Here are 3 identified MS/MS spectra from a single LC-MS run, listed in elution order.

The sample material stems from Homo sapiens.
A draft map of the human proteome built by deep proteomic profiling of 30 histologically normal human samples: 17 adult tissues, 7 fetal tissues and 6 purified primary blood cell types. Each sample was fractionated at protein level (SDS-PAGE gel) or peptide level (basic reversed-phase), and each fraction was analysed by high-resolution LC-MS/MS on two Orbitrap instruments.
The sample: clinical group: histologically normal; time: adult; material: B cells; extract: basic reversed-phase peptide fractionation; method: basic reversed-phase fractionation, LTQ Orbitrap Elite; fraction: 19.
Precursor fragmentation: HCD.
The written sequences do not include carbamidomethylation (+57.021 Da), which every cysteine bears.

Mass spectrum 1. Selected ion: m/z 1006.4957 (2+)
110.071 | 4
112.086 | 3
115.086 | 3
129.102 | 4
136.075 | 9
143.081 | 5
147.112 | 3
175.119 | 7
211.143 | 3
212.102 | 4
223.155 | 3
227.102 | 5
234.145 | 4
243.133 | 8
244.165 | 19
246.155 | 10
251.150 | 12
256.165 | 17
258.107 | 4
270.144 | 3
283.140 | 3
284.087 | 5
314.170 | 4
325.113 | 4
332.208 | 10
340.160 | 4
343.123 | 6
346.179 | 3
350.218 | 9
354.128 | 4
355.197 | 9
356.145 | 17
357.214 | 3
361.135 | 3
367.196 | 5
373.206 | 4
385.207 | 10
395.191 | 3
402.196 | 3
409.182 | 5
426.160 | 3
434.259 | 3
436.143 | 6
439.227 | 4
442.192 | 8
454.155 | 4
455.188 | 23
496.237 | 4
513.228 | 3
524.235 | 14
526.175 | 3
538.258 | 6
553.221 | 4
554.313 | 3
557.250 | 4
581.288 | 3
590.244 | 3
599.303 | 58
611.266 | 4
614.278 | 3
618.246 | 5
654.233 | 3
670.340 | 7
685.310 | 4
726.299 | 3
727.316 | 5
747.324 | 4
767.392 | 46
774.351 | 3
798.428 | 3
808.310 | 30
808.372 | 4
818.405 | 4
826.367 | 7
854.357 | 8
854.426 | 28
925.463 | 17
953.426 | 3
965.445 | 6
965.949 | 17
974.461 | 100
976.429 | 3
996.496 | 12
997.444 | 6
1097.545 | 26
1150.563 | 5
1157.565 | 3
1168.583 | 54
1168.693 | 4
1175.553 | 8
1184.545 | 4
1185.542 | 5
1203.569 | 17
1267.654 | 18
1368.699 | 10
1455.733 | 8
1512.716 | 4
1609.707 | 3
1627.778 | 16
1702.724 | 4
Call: AALEN[Deamidated]GSTVATAASPAPEEPK (very high, 99%)
From protein: Neurabin-2 (PPP1R9B, Q96SB3); Species: Homo sapiens; Precursor neutral mass: 2010.977 Da
Matched peaks:
115.086 a2
129.102 y1-H2O
143.081 b2
147.112 y1
227.102 internal PE
243.133 internal LE
244.165 y2
256.165 b3
314.170 internal ALE
355.197 y3-H2O
356.145 internal PEE
357.214 a4
361.135 internal N[Deamidated]GST
367.196 b4-H2O
373.206 y3
385.207 b4
395.191 internal PAPE
524.235 internal PAPEE
557.250 b6
581.288 y5-H2O
599.303 y5
670.340 y6
767.392 y7
854.426 y8
925.463 y9
996.496 y10
1097.545 y11
1150.563 y12-H2O
1168.583 y12
1267.654 y13
1368.699 y14
1455.733 y15
1627.778 y17

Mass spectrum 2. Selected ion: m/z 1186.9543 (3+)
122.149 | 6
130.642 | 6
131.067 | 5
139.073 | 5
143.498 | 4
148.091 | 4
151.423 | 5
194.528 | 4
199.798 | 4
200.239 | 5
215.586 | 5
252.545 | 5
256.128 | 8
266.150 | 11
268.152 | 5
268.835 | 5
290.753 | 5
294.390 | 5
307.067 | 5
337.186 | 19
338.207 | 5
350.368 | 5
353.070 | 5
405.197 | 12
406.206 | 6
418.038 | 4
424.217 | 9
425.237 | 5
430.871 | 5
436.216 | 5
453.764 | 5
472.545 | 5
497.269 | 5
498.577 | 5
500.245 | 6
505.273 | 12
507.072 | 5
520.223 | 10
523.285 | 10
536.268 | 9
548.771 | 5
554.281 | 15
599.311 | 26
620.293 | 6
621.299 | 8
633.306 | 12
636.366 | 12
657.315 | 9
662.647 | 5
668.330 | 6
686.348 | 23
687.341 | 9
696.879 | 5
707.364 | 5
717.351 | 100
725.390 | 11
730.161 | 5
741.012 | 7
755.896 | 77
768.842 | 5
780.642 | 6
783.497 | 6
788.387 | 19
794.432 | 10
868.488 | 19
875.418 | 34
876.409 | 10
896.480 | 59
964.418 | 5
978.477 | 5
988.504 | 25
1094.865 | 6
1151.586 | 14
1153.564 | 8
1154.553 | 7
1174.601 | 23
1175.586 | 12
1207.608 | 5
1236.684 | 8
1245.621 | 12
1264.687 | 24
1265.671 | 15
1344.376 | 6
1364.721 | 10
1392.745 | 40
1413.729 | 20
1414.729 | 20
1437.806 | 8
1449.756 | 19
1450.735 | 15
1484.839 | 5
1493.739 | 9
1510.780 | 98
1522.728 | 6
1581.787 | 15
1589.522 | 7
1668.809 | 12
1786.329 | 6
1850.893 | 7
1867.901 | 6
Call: RDEVVSPLPSALQGPSGSLSAPPAASVISAPPSSSSR (very high, 99%)
From protein: 7SK snRNA methylphosphate capping enzyme (MEPCE, Q7L2J0); Species: Homo sapiens; Precursor neutral mass: 3557.841 Da
Matched peaks:
256.128 internal PSA
266.150 internal APP
337.186 internal APPA
424.217 internal PPAAS
436.216 y4
497.269 b9 2+
500.245 b4
523.285 internal PPAASV
599.311 b5
620.293 y6
668.330 b6-H2O
686.348 b6
696.879 b13 2+
707.364 y15 2+
717.351 y7
725.390 b14 2+
755.896 y16 2+
788.387 y8
868.488 a8
875.418 y9
896.480 b8
988.504 y10
1151.586 b11
1174.601 y12
1236.684 a12
1264.687 b12
1392.745 b13
1413.729 y15
1414.729 y15 iso1
1449.756 b14
1493.739 y16-NH3
1510.780 y16

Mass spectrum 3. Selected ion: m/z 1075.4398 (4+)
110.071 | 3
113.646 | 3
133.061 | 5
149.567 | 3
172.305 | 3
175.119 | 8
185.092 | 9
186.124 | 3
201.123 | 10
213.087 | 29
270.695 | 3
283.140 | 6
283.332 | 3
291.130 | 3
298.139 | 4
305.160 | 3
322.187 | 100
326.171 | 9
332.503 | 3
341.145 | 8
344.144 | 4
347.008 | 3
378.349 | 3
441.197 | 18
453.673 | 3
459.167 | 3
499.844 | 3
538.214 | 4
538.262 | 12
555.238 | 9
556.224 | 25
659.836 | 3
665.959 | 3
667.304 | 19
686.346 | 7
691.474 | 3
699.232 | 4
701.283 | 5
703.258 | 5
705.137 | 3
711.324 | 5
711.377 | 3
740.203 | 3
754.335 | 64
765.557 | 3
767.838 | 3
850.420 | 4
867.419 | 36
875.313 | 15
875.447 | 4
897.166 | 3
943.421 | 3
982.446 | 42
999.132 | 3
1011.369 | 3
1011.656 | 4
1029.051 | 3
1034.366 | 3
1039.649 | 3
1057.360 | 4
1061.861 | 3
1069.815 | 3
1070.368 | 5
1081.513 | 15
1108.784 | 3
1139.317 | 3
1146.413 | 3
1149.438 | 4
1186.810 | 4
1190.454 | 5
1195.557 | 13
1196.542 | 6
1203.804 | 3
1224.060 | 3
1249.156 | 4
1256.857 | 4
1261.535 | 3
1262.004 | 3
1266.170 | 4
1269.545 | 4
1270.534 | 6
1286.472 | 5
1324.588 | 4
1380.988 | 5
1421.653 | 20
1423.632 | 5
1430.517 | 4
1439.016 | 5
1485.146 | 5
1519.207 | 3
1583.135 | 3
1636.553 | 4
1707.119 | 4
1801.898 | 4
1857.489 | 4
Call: SDGDGRGDACKDDFDHDSVPDIDDICPENVDISETDFR (high, 90%)
From protein: Thrombospondin-1 (THBS1, P07996); Species: Homo sapiens; Precursor neutral mass: 4297.730 Da
Matched peaks:
110.071 Imm-H
175.119 y1
185.092 internal PD-CO
201.123 internal IS
213.087 internal PD
305.160 y2-NH3
322.187 y2
326.171 internal PDI
341.145 internal PEN
344.144 internal DID
441.197 internal PDID
538.262 y4
555.238 internal PENVD
556.224 internal PDIDD
667.304 y5
711.324 y12 2+
754.335 y6
867.419 y7
982.446 y8
1081.513 y9
1195.557 y10
1421.653 y12